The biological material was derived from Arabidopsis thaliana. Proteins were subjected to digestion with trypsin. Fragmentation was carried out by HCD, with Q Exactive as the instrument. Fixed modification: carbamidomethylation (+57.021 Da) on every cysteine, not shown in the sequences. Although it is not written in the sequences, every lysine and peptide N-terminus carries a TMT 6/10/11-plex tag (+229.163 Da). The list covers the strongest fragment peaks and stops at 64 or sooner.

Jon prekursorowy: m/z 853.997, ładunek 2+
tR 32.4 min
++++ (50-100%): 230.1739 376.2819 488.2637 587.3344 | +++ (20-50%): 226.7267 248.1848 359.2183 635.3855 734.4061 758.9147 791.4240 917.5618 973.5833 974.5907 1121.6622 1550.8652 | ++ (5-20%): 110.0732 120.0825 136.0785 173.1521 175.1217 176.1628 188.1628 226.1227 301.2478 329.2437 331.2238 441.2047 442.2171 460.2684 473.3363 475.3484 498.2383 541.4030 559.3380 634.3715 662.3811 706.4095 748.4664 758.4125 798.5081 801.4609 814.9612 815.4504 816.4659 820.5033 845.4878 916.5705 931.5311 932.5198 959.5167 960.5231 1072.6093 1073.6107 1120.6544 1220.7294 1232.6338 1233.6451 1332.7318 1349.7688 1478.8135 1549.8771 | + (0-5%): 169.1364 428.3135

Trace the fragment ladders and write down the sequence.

Given a precursor m/z of 853.997 and a charge of 2+, the neutral mass equals 1705.979 Da.

y ladder, starting at 19.018 for water plus a proton, read from the C-terminus:
y1 376.2819: +357.2641 = K(+229.16)
y2 475.3484: +99.0665 = V
y3 635.3855: +160.0371 = C(+57.02)
y4 748.4664: +113.0809 = L/I
y6 916.5705: +168.1041 = a gap, perhaps A + P
y7 973.5833: +57.0128 = G
y8 1120.6544: +147.0711 = F
MH+ exceeds the last y ion by 586.33, corresponding to a stretch of undetermined residues

b ladder, starting at 1.007 for a proton, read from the N-terminus:
b1 359.2183: +358.2110 = E with the terminal +229.16
b2 488.2637: +129.0454 = E
b3 587.3344: +99.0707 = V
b4 734.4061: +147.0717 = F
b5 791.4240: +57.0179 = G
b7 959.5167: +168.0927 = a gap, perhaps A + P
b8 1072.6093: +113.0926 = L/I
b9 1232.6338: +160.0245 = C(+57.02)
From the last b ion up to MH+ less water: 456.34 = a gap, perhaps K(+229.16) + V

From these steps alone: EEVFG[168.0927 Da]LCVK. Any L could be I.

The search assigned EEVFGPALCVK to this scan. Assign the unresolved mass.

PA accounts for the 168.0927 gap (calc. 168.090).
The peptide's calculated mass is 1705.948 Da.

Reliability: 99%
Matched peaks:
120.0825 imm F
226.1227 int(GPA)
230.1739 tag ion
331.2238 a1
359.2183 b1
376.2819 y1
442.2171 int(PALC)
460.2684 a2
475.3484 y2
488.2637 b2
559.3380 a3
587.3344 b3
635.3855 y3
706.4095 a4
734.4061 b4
748.4664 y4
791.4240 b5
845.4878 p-NH3++
916.5705 y6
931.5311 a7
932.5198 a7 13C
959.5167 b7
973.5833 y7
1072.6093 b8
1120.6544 y8
1232.6338 b9